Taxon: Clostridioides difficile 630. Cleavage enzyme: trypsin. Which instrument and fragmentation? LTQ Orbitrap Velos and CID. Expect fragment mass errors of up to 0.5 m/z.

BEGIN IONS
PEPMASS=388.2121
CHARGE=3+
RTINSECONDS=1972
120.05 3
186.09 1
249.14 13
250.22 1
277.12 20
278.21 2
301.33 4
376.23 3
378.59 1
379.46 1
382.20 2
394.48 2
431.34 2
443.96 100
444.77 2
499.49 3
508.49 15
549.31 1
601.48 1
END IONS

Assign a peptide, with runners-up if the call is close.
FEVGEGIQKR
Conf.: 0.99
Next best: none close

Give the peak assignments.
- 443.96: y8^2
- 508.49: y9^2
- 277.12: b2
- 376.23: b3
- 499.49: y9-18^2
- 249.14: a2